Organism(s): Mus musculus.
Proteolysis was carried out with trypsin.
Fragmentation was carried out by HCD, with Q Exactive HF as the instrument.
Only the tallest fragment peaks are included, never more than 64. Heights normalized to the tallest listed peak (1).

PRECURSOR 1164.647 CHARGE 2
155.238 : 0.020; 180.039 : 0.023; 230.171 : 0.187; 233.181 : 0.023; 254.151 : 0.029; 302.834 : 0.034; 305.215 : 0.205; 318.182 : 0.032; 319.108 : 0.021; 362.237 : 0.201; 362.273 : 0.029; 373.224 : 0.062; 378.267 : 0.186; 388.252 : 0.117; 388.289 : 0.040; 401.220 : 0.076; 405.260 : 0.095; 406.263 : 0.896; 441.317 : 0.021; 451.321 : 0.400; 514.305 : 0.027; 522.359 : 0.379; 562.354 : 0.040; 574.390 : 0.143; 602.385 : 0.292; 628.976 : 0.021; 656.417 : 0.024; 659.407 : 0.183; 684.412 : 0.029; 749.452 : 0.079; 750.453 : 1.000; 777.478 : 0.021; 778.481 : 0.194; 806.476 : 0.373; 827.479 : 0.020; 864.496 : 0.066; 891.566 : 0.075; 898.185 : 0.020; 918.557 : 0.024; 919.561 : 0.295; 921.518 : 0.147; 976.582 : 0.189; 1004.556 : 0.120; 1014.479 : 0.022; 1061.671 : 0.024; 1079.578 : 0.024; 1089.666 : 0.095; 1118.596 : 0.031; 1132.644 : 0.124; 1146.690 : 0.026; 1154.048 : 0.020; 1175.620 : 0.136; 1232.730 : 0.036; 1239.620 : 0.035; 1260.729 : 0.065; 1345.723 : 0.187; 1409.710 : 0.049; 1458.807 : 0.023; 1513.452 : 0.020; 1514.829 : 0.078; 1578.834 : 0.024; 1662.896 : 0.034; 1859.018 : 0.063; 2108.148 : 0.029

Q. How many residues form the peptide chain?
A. It contains 17 residues.

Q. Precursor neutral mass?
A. By the relation M = (m/z − 1.00728) × 2, M is 2327.279 Da.

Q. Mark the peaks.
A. y(4)+ at 750.453, b(1)+ at 406.263, y(1)+ at 451.321, y(2)+ at 522.359, b(5)+ at 806.476, b(6)+ at 919.561, b(3)+ at 602.385, tag ion at 305.215, a(5)+ at 778.481, b(7)+ at 976.582, y(11)-CH4SO+ at 1345.723, a(1)+ at 378.267, b(4)+ at 659.407, y(6)+ at 921.518, a(3)+ at 574.390, y(9)-CH4SO+ at 1175.620, prec-CH4SO++ at 1132.644, y(7)-CH4SO+ at 1004.556, b(8)+ at 1089.666, b(13)-CH4SO+ at 1514.829, int. PVGF at 401.220, a(6)+ at 891.566, y(5)+ at 864.496, b(10)+ at 1260.729, y(16)-CH4SO+ at 1859.018, a(10)+ at 1232.730, y(9)+ at 1239.620, y(14)-CH4SO+ at 1662.896, int. GFI at 318.182, y(8)-CH4SO+ at 1118.596, int. PVG at 254.151, int. PVGFI at 514.305, b(9)+ at 1146.690, b(13)+ at 1578.834, a(8)+ at 1061.671, y(12)-CH4SO+ at 1458.807, int. GNM[+15.9949] at 319.108

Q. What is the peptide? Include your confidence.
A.
#1 [+304.2071]-TPVGFIGLGNM[+15.9949]GNPMAK[+304.2071] - confident, 99%

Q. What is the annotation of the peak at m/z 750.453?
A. The peak at m/z 750.453 is y(4)+: the last 4 residues (PMAK), charge 1+.

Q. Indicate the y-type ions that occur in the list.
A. y1, y2, y4, y5, y6 and y9.